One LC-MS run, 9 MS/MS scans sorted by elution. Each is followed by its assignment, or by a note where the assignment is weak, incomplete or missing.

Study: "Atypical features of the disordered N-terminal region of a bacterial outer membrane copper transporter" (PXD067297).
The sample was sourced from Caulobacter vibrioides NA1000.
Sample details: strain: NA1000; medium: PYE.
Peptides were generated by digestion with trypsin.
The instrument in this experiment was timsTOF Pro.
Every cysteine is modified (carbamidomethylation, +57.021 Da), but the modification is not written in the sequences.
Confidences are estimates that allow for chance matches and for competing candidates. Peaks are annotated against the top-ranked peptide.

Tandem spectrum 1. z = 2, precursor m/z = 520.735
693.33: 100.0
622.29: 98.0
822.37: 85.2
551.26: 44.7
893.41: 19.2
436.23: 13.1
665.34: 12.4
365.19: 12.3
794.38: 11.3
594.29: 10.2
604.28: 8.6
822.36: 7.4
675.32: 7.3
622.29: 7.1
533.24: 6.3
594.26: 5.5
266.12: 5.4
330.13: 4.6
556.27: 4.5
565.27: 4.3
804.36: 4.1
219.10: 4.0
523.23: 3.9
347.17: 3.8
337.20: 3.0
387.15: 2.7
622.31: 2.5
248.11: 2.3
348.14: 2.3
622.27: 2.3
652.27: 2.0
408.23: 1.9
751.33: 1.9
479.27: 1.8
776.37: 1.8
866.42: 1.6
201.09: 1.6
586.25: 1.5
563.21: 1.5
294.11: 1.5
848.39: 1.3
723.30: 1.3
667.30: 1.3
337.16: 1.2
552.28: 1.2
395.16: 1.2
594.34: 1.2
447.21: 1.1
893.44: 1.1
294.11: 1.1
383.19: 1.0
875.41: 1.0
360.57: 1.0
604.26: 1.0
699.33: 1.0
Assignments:
201.09  y(2)-H2O
219.10  y(2)
248.11  b(3)-H2O
266.12  b(3)
330.13  y(3)-H2O
337.20  a(4)
347.17  b(8)++
348.14  y(3)
365.19  b(4)
387.15  int. DAAE
408.23  a(5)
436.23  b(5)
447.21  b(10)++
533.24  b(6)-H2O
551.26  b(6)
594.29  a(7)
604.28  b(7)-H2O
622.29  b(7)
665.34  a(8)
675.32  b(8)-H2O
693.33  b(8)
794.38  a(9)
804.36  b(9)-H2O
822.37  b(9)
893.41  b(10)
Assignment: HGAVADAAEAE (99%)
PTMs: none
Calculated monoisotopic mass: 1039.4571 Da
Cleavages seen: 8 of 10
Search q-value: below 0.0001
Specificity: one end was not made by the enzyme

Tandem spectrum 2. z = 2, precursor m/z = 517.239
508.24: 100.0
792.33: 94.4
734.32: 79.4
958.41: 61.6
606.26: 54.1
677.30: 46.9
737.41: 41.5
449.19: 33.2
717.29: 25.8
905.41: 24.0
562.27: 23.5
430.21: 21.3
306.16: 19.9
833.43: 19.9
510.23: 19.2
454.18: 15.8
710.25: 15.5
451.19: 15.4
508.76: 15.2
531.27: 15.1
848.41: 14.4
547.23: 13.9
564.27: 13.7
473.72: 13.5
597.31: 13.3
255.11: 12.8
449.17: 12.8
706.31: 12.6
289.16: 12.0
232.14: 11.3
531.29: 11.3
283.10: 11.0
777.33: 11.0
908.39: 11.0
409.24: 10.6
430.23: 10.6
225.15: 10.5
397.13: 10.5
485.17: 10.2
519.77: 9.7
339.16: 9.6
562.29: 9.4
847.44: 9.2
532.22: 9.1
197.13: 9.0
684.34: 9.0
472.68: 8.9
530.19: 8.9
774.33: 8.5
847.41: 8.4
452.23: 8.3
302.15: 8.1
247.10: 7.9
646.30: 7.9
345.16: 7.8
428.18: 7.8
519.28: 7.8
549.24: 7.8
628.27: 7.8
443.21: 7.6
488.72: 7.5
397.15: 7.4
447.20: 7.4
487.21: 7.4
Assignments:
289.16  y(2)
339.16  b(3)-H2O
449.19  y(3)
508.24  precursor-H2O++
562.27  y(4)
677.30  y(5)
774.33  y(6)-H2O
792.33  y(6)
905.41  y(7)
Assignment: QLDDLCNR (99%)
PTMs: only the fixed ones
Calculated monoisotopic mass: 1032.4658 Da
Cleavages seen: 6 of 7
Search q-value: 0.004
Specificity: one end was not made by the enzyme

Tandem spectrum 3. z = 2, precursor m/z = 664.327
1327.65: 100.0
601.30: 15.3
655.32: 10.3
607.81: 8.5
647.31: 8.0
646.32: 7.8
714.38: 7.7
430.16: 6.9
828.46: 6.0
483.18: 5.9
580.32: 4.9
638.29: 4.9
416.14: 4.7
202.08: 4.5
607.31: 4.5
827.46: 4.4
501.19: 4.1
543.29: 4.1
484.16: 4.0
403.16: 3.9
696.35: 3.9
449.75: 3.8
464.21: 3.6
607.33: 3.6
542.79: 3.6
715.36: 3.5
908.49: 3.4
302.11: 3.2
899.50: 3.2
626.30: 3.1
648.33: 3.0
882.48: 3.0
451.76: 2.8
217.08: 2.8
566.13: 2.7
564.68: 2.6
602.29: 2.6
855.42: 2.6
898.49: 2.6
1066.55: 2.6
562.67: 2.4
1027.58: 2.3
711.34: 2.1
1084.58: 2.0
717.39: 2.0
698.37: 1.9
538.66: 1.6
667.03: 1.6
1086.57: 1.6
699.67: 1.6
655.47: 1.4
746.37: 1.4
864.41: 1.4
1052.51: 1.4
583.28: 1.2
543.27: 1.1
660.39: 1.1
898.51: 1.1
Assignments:
430.16  b(4)
449.75  y(8)++
483.18  b(5)-H2O
484.16  b(5)-NH3
501.19  b(5)
542.79  y(10)++
543.29  y(10)++ M+1
583.28  y(5)-H2O
601.30  y(5)
607.31  y(11)++
655.32  precursor-H2O++
696.35  y(6)-H2O
714.38  y(6)
827.46  y(7)
864.41  b(8)
898.49  y(8)
1052.51  b(10)
1066.55  y(10)-H2O
1084.58  y(10)
1327.65  precursor
Assignment: NQ(deam)GEAILHSTEK (95%)
PTMs: deamidation on Q2
Calculated monoisotopic mass: 1326.6416 Da
Cleavages seen: 8 of 11

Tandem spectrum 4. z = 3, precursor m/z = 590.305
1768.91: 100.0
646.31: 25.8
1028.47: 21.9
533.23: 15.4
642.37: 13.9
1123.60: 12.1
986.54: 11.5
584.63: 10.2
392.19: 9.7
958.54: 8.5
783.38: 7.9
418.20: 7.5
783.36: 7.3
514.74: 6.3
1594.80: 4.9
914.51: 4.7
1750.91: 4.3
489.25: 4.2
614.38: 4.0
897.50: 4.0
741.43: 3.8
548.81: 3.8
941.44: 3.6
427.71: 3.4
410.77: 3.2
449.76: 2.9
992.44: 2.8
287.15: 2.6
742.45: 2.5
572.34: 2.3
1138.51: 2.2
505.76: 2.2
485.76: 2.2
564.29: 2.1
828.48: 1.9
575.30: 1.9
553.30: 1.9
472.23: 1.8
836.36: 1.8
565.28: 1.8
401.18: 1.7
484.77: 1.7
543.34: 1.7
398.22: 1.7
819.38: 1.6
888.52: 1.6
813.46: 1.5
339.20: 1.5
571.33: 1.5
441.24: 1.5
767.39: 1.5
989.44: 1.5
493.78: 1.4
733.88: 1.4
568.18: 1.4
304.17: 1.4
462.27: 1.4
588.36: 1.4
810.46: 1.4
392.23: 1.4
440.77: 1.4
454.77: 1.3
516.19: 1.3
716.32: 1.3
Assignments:
287.15  b(2)-NH3
339.20  int. PGLA
392.19  y(6)++
401.18  y(3)-NH3
418.20  y(3)
427.71  y(7)++
484.77  b(10)-H2O++
493.78  b(10)++
514.74  y(9)++
533.23  y(4)
543.34  a(5)
553.30  b(11)-H2O++
571.33  b(5)
584.63  precursor-NH3+++
614.38  a(6)
642.37  b(6)
646.31  y(5)
741.43  b(7)
783.38  y(6)
810.46  b(8)-H2O
828.48  b(8)
897.50  b(9)-H2O
941.44  y(8)
958.54  a(10)
986.54  b(10)
1028.47  y(9)
1123.60  b(11)
1594.80  b(15)
1768.91  precursor
Assignment: FRPGLAVSSAHIDNER (99%)
PTMs: none
Calculated monoisotopic mass: 1767.9016 Da
Cleavages seen: 10 of 15
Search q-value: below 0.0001
Specificity: one end was not made by the enzyme

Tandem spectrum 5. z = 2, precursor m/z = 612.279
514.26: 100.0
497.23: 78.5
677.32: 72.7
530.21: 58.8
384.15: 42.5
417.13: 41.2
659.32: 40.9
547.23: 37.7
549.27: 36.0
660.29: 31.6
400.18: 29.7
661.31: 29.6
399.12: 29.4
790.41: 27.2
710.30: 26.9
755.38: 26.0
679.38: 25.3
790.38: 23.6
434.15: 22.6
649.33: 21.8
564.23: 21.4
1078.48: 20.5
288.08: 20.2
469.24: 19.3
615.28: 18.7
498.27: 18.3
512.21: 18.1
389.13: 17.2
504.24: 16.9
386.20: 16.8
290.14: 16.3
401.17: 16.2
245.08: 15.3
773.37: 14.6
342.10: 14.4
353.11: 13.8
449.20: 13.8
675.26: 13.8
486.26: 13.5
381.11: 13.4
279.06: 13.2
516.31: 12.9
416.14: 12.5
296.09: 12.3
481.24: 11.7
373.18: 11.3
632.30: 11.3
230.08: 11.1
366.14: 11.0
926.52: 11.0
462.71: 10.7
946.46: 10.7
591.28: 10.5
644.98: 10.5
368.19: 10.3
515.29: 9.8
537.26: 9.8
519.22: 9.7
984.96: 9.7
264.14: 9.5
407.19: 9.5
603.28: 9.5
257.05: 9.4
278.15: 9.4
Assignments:
230.08  int. DN
245.08  y(2)-NH3
373.18  a(4)
384.15  b(4)-NH3
400.18  int. LGDN
401.17  b(4)
416.14  y(4)-H2O
434.15  y(4)
449.20  int. YLGD
486.26  a(5)
497.23  b(5)-NH3
514.26  b(5)
530.21  y(5)-NH3
547.23  y(5)
603.28  precursor-H2O++
649.33  a(6)
659.32  b(6)-H2O
660.29  b(6)-NH3
677.32  b(6)
710.30  y(6)
773.37  b(7)-NH3
790.41  b(7)
Assignment: QSGQLYLGDNE (80%)

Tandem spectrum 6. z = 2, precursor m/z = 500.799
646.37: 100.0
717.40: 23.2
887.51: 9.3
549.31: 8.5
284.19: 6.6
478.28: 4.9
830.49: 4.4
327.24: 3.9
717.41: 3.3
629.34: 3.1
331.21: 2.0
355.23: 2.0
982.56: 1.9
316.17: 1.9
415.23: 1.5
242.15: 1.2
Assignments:
284.19  b(3)
316.17  int. PAF
327.24  a(4)
331.21  y(3)
355.23  b(4)
415.23  int. PAFV
478.28  y(4)
549.31  y(5)
629.34  y(6)-NH3
646.37  y(6)
717.40  y(7)
830.49  y(8)
887.51  y(9)
Assignment: LGLAPAFVGR (99%)
PTMs: none
Calculated monoisotopic mass: 999.5866 Da
Cleavages seen: 7 of 9
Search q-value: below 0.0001
Specificity: one end was not made by the enzyme

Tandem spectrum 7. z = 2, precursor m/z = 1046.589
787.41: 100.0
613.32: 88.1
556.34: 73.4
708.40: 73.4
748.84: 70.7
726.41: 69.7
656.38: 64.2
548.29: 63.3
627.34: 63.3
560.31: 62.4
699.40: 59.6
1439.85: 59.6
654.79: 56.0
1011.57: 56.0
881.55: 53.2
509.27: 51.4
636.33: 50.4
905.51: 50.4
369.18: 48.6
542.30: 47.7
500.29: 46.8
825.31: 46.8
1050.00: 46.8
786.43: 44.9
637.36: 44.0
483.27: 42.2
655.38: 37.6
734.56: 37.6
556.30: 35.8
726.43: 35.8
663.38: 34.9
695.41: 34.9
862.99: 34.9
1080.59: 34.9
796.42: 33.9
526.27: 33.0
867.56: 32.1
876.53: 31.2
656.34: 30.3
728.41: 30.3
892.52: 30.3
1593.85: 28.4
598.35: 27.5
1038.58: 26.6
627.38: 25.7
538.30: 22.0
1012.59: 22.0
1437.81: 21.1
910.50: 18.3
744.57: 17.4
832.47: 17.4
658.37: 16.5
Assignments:
538.30  b(6)-H2O
542.30  y(5)-H2O
556.30  b(6)
560.31  y(5)
627.38  a(7)
637.36  b(7)-H2O
655.38  b(7)
708.40  b(8)-H2O
726.41  b(8)
786.43  y(7)
910.50  b(10)
1012.59  y(9)
1080.59  b(12)
1437.81  y(14)
Assignment: AVLSQGVAPSGILIPQ(deam)TAVNR (70%); AVLSQGVAPSGILIPQTAVN(deam)R (15%)

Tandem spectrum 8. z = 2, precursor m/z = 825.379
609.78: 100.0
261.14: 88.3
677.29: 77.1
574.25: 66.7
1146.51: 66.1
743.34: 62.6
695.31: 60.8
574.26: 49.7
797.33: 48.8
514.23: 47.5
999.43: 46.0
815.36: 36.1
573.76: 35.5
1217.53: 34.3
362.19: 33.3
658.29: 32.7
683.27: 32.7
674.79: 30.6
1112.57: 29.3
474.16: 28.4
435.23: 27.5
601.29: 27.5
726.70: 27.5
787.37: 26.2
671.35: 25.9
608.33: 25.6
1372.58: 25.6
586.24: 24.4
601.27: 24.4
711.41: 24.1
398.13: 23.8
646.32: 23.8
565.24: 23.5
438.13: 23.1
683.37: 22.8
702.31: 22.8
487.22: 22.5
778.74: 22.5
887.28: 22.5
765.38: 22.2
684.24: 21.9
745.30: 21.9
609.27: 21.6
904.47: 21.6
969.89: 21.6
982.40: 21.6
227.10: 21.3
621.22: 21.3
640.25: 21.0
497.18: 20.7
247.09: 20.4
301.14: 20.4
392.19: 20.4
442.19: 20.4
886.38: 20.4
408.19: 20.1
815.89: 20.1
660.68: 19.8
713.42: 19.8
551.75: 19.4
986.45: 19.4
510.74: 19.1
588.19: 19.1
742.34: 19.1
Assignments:
261.14  y(2)
362.19  y(3)
586.24  b(5)
683.27  b(6)-H2O
684.24  b(6)-NH3
765.38  y(7)
797.33  b(7)-NH3
982.40  b(9)-NH3
999.43  b(9)
1146.51  b(10)
1217.53  b(11)
1372.58  b(13)-NH3
Assignment: LDDNQDLANFAATLE (99%)
PTMs: none
Calculated monoisotopic mass: 1648.7580 Da
Cleavages seen: 7 of 14
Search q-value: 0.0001
Specificity: one end was not made by the enzyme

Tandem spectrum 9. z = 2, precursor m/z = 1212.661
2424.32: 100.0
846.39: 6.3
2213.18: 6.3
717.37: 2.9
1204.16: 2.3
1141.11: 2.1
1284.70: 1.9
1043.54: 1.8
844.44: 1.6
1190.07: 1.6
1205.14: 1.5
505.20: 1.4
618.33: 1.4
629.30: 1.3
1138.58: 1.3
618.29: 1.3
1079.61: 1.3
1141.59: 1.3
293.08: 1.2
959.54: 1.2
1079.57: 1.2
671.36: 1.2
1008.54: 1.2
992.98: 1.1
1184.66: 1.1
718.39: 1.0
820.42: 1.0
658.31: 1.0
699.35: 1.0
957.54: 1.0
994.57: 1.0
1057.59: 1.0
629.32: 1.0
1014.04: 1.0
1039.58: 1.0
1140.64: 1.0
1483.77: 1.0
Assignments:
629.30  b(6)-NH3
699.35  b(7)-H2O
717.37  b(7)
844.44  y(8)
846.39  b(8)
957.54  y(9)
1014.04  y(19)++
1039.58  y(10)-NH3
1141.59  b(11)
1184.66  y(11)
1204.16  precursor-NH3++
2424.32  precursor
Assignment: LVGQM(ox)TAEPVVVQVLQGDNAVLK (90%)
PTMs: oxidation on M5
Calculated monoisotopic mass: 2423.3094 Da
Cleavages seen: 7 of 22
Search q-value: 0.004
Specificity: one end was not made by the enzyme